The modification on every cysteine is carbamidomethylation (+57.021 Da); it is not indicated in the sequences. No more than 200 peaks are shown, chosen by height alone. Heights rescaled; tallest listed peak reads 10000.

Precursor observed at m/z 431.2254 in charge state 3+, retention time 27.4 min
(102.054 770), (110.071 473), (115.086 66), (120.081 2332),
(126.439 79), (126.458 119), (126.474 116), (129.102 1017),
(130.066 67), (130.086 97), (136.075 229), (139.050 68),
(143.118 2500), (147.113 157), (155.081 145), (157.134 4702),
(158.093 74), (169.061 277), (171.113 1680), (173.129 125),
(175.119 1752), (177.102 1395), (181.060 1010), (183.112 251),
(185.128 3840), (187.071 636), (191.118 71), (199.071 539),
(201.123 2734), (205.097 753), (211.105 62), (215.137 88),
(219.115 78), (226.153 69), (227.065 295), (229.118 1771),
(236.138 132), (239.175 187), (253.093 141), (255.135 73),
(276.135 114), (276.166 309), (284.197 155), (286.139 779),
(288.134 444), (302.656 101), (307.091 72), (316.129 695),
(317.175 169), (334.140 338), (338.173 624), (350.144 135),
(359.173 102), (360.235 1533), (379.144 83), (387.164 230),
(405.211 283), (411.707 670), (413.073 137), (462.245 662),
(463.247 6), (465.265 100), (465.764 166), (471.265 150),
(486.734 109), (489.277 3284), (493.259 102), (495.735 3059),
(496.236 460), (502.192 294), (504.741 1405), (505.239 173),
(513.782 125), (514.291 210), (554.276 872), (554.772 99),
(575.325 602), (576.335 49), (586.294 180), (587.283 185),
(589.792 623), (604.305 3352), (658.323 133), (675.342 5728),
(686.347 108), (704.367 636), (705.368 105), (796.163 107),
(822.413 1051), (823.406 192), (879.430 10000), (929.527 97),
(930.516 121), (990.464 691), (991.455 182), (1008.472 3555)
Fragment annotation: y1 175.119 | y3 360.235 | y4 489.277 | y5 604.305 | y5++ 302.656 | y6 675.342 | y6++ 338.173 | y7 822.413 | y7++ 411.707 | y8 879.430 | y9 1008.472 | y9++ 504.741 | y10++ 554.276 | y11++ 589.792 | b2 185.128 | b3 284.197 | y1-NH3 158.093 | y4-H2O 471.265 | y4-H2O++ 236.138 | y5-H2O 586.294 | y5-NH3 587.283 | y9-H2O 990.464 | y9-NH3 991.455 | y9-H2O++ 495.735 | a2 157.134 | int AV-CO 143.118 | int EG-H2O 169.061 | int AV 171.113 | int GF-CO 177.102 | int EG 187.071 | int FA-CO 191.118 | int VE-CO 201.123 | int GF 205.097 | int VE-H2O 211.105 | int FA 219.115 | int VE 229.118 | int GFA 276.135 | int VEG 286.139 | int EGF-H2O 316.129 | int EGF 334.140 | E immonium 102.054 | F immonium 120.081 | y9-H2O++ isotope 496.236 | y9++ isotope 505.239
Top candidate: LAVEGFADEGKR, probability 0.99
Mods: none; Formula: C56H90N16O19; Calculated mass: 1290.6568 Da; Share of listed intensity explained: 85%; Cleavages seen: 10 of 11; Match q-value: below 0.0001; Protein match: phosphatidylinositol-3,4,5-trisphosphate 3-phosphatase (SMACR_00773, A0A8S9A2H1); Precursor neutral mass: 1290.654 Da; Stretches of unproven order: G10-K11

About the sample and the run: Sample source (organism): Sordaria macrospora. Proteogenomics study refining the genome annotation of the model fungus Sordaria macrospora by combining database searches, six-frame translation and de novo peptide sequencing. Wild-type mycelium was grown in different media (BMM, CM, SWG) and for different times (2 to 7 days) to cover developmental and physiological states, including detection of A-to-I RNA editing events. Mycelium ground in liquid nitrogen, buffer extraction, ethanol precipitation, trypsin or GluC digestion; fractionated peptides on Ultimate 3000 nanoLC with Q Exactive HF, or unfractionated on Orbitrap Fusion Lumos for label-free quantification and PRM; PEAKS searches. The sample: strain: R19027 (wild type); genotype: wild type; genome: PRJNA391581; material: mycelium; time: 7 days; medium: BMM liquid medium; method: trypsin digestion, pH 8. Proteolytic enzyme: trypsin.